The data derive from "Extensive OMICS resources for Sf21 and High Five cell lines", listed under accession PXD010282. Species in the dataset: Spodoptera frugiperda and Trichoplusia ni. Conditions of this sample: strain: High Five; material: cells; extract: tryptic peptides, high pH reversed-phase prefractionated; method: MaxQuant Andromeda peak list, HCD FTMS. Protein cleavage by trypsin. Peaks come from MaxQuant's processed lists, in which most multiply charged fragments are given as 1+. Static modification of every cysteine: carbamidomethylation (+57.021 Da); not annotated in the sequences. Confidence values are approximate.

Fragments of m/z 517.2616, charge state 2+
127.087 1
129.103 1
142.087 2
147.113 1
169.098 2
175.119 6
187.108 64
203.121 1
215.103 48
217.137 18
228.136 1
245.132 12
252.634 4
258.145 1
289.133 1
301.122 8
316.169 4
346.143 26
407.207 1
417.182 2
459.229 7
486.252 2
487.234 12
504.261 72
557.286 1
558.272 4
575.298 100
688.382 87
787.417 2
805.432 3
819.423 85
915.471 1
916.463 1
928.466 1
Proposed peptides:
  DVMLAPTMR [0.99]
Calculated monoisotopic mass: 1032.5096 Da
Share of listed intensity explained: 95%
Cleavages seen: 6 of 8
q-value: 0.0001
Protein's organism: Trichoplusia ni
Stretches of unproven order: D1-V2, T7-M8
Identified fragments:
169.098 internal AP
175.119 y1
187.108 a2
215.103 b2
217.137 internal ML-CO
245.132 internal ML
252.634 y4 2+
289.133 y2-NH3
316.169 internal MLA
346.143 b3
407.207 y3
459.229 b4
486.252 y4-H2O
487.234 y4-NH3
504.261 y4
557.286 y5-H2O
558.272 y5-NH3
575.298 y5
688.382 y6
819.423 y7